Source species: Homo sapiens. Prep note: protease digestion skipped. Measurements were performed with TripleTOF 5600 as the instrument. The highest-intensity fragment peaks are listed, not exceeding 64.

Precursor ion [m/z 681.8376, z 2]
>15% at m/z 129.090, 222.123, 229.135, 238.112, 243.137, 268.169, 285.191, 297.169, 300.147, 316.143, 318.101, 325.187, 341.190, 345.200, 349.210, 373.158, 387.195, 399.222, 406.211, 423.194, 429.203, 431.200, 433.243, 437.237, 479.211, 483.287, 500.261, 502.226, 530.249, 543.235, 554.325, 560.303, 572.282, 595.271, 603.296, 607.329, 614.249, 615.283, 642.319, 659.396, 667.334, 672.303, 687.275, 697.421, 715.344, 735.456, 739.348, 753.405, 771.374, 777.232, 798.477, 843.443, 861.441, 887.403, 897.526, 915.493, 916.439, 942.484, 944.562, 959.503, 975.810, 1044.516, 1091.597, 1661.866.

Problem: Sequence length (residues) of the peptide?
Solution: It has 15 residues.

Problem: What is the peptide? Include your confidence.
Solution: DSDLALGMLAGAATG [very strong, 99%]

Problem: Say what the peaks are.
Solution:
318.10 → b3
429.20 → y6-H2O
502.23 → b5
560.30 → y7
615.28 → b6
672.30 → b7
843.44 → y10-H2O
861.44 → y10
916.44 → b9
1044.52 → b11

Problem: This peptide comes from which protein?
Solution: Pleckstrin homology domain-containing family B member 2 (PLEKHB2, Q96CS7), residues 198 to 212.

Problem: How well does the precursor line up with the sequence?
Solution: Error +8.0 ppm vs. calculated m/z 681.8321.

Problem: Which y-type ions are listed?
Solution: y7 and y10.

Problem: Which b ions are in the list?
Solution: b3, b5, b6, b7, b9 and b11.